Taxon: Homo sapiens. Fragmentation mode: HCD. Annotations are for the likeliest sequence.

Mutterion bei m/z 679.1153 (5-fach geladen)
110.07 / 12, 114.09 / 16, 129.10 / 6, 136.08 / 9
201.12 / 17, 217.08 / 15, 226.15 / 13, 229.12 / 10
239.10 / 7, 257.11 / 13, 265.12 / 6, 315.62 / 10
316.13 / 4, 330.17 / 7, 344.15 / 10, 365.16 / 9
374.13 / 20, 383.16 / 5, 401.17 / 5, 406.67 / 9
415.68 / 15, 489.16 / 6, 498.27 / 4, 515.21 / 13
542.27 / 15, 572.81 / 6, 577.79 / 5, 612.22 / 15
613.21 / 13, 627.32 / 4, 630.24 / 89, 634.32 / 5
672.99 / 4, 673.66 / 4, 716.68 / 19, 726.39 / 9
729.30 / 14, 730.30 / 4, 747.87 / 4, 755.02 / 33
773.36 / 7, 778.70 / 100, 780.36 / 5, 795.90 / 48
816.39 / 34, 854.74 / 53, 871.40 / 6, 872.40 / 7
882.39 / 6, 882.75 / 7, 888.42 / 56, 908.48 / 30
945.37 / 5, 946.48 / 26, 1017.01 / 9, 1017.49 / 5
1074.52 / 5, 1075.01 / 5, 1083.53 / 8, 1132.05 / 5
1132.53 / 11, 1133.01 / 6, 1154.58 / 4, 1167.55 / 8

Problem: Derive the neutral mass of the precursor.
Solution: 3390.540 Da, calculated as (m/z − 1.00728) × 5.

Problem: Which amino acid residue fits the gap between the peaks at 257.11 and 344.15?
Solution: A residue mass of 87.03, that of serine (S), matches the observed gap of 87.04.

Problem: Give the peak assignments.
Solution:
y21^3+: 778.70
b6: 630.24
y24^3+: 888.42
y23^3+: 854.74
y14^2+: 795.90
y22^3+: 816.39
y20^3+: 755.02
y16^2+: 908.48
y8: 946.48
int DSGN: 374.13
y19^3+: 716.68
int VT: 201.12
a1: 114.09
int TD: 217.08
y9^2+: 542.27
b6-18: 612.22
b7: 729.30
b5: 515.21
b2: 257.11
int PK: 226.15
b6-17: 613.21
immonium H: 110.07
a2: 229.12
b3: 344.15
y6: 726.39
y18^2+: 1017.01
immonium Y: 136.08
y21^2+: 1167.55
y9: 1083.53
b2-18: 239.10
int TDI: 330.17
b9: 945.37
b4-18: 383.16
b4: 401.17
y10^2+: 577.79
y11^2+: 634.32
y19^2+: 1074.52
y10: 1154.58
y5: 627.32
y4: 498.27

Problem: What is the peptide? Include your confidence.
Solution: [+42.0106]-VDSGNDVTDIADDGC[+57.0215]PKPPEIAHGYVEHSVR - 99%

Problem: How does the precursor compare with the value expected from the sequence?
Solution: m/z (calc) = 679.1157; error = -0.6 ppm.

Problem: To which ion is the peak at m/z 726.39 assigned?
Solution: The peak at m/z 726.39 is the ion y6, which here means the last 6 residues (VEHSVR), charge 1+.